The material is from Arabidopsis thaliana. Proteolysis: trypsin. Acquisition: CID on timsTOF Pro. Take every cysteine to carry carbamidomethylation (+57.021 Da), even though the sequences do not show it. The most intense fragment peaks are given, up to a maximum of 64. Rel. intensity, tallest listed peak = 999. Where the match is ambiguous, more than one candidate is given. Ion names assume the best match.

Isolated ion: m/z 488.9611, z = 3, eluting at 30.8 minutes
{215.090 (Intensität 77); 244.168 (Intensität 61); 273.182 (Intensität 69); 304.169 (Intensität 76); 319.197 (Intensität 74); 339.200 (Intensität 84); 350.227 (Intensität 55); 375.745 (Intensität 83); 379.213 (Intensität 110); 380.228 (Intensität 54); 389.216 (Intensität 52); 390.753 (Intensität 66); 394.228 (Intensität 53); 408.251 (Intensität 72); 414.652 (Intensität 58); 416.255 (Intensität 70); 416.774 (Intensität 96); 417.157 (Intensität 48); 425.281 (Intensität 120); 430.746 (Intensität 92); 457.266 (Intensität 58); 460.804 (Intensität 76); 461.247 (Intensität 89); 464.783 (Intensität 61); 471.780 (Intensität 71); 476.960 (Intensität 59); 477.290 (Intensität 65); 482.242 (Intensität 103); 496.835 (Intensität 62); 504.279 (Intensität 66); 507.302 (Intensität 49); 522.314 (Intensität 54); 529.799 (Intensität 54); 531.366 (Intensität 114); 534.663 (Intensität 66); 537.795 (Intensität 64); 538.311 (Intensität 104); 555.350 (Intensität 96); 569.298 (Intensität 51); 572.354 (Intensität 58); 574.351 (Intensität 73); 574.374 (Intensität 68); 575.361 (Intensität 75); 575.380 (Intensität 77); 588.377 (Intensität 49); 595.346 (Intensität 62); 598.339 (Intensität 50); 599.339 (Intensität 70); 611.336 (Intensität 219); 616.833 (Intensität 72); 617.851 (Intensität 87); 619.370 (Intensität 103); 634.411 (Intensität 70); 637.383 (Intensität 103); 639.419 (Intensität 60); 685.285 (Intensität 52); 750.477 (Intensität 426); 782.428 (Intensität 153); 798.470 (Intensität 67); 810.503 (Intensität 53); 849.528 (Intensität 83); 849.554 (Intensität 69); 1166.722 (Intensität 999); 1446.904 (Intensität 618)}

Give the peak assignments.
y2 at 244.168, y5 at 637.383, y5^2+ at 319.197, y6 at 750.477, y6^2+ at 375.745, y7 at 849.528, y7^2+ at 425.281, y9^2+ at 555.350, y10 at 1166.722, b6-18 at 598.339, b8-18 at 810.503, b10-18^2+ at 538.311, internal VGF at 304.169, internal IHQ at 379.213

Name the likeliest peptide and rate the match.
- QAVGFLVIHQKPK (confidence 99%)

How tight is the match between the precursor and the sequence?
Theoretical m/z = 488.9610, thus error = +0.1 ppm.

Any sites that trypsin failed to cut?
None.

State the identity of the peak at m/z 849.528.
The signal at m/z 849.528 is annotated y7: the last 7 residues (VIHQKPK), charge 1+.

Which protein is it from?
Myosin-17 (XI-K, F4K5J1), residues 1408 to 1420; the same sequence is also encoded elsewhere (other genes: 7).